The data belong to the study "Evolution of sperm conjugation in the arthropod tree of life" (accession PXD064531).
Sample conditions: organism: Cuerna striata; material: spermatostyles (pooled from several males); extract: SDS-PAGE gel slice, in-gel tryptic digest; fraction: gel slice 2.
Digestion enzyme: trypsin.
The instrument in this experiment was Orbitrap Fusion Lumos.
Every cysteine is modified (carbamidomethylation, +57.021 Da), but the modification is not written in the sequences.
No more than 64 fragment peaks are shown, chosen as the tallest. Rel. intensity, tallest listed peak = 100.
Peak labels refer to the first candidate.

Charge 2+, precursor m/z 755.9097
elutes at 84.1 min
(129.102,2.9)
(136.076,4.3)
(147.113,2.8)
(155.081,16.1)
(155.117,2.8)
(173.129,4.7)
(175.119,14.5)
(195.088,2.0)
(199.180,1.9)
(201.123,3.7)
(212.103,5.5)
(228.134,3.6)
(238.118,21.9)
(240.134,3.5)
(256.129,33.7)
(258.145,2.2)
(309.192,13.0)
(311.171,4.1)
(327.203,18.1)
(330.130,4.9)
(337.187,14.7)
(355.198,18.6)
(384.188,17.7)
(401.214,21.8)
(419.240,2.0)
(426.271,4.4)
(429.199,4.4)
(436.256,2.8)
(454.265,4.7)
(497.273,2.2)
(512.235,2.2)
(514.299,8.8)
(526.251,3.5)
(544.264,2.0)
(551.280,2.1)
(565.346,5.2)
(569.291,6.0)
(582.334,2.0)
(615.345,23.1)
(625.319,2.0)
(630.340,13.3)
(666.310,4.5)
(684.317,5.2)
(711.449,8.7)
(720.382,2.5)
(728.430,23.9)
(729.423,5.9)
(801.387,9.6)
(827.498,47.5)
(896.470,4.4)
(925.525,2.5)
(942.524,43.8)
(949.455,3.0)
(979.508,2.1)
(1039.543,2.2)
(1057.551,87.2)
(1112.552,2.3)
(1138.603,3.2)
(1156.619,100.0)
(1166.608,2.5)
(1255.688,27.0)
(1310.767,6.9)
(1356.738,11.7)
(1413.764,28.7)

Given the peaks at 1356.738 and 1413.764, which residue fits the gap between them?
The distance between the peaks is 57.026, which fits the residue mass of glycine (G), 57.021.

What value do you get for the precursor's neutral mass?
1509.805 Da, from (m/z − 1.00728) × 2.

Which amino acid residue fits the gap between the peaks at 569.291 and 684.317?
Taking the difference yields 115.026, in agreement with aspartate (D), residue mass 115.027.

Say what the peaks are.
175.119 (y1), 401.214 (y3), 514.299 (y4), 615.345 (y5), 728.430 (y6), 827.498 (y7), 942.524 (y8), 1057.551 (y9), 1156.619 (y10), 1255.688 (y11), 1356.738 (y12), 1413.764 (y13), 155.081 (b2), 256.129 (b3), 355.198 (b4), 454.265 (b5), 569.291 (b6), 684.317 (b7), 896.470 (b9), 384.188 (y3-NH3), 497.273 (y4-NH3), 1039.543 (y9-H2O), 1138.603 (y10-H2O), 238.118 (b3-H2O), 337.187 (b4-H2O), 436.256 (b5-H2O), 551.280 (b6-H2O), 666.310 (b7-H2O), 979.508 (b10-H2O), 228.134 (a3), 327.203 (a4), 426.271 (a5), 173.129 (int. TV-CO), 201.123 (int. TV), 240.134 (int. GTV-H2O), 258.145 (int. GTV), 330.130 (int. VDD), 429.199 (int. VVDD)

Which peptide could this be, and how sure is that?
1. PGTVVDDVITLPER [99%]

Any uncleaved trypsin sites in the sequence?
No, none.